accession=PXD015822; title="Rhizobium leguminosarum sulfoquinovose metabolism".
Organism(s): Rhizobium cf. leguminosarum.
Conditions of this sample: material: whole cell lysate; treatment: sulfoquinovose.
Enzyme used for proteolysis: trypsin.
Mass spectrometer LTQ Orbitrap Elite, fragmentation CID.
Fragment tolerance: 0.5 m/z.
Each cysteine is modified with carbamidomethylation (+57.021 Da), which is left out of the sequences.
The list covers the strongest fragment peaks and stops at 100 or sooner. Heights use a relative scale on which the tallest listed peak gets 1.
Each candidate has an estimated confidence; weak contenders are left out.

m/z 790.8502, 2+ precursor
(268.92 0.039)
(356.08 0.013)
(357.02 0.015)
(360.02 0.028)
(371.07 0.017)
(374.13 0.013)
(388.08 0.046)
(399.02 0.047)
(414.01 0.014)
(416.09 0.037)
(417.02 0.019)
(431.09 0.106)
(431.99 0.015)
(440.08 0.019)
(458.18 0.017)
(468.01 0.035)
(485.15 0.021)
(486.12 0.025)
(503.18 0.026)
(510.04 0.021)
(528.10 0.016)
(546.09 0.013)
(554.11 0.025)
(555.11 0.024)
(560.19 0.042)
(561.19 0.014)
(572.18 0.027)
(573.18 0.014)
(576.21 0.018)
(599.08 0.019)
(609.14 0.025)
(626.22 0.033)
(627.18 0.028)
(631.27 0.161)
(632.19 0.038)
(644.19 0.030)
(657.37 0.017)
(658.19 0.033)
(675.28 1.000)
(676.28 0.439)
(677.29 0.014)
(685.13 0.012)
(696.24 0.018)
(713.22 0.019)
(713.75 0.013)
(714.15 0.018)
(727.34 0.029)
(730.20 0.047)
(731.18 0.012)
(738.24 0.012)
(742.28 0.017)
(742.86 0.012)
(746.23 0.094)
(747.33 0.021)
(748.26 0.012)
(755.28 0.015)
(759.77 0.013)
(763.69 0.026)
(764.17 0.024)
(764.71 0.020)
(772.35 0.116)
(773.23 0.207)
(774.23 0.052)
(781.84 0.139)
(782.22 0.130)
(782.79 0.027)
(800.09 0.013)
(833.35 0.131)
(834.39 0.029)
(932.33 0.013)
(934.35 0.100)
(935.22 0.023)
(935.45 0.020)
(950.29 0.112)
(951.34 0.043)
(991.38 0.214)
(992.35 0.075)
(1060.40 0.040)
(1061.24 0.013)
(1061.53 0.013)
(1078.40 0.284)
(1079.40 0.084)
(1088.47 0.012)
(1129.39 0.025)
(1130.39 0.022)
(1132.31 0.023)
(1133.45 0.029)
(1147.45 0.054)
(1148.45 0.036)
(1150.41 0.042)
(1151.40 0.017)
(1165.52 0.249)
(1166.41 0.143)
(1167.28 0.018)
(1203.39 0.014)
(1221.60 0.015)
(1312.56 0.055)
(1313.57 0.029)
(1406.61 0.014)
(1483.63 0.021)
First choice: PGNFSSGTSDAEAGQR, firm
Modifications: none | Molecular formula: C63H97N21O27 | Calculated monoisotopic mass: 1579.6863 Da | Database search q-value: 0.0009 | Stretches of unproven order: G2-N3, G14-R16
Fragment ions: 360.02 -> y3; 431.09 -> y4; 560.19 -> y5; 631.27 -> y6; 746.23 -> y7; 833.35 -> y8; 934.35 -> y9; 991.38 -> y10; 1078.40 -> y11; 1165.52 -> y12; 1312.56 -> y13; 1483.63 -> y15; 268.92 -> b3; 416.09 -> b4; 503.18 -> b5; 950.29 -> b10; 1150.41 -> b12; 1060.40 -> y11-H2O; 1147.45 -> y12-H2O; 399.02 -> b4-NH3; 485.15 -> b5-H2O; 486.12 -> b5-NH3; 572.18 -> b6-H2O; 730.20 -> b8-H2O; 1132.31 -> b12-H2O; 1133.45 -> b12-NH3; 388.08 -> a4; 781.84 -> precursor-H2O++; 431.99 -> y4 isotope; 561.19 -> y5 isotope; 632.19 -> y6 isotope; 747.33 -> y7 isotope; 834.39 -> y8 isotope; 935.22 -> y9 isotope; 951.34 -> b10 isotope; 992.35 -> y10 isotope; 1061.24 -> y11-H2O isotope; 1079.40 -> y11 isotope; 1151.40 -> b12 isotope; 1166.41 -> y12 isotope; 1313.57 -> y13 isotope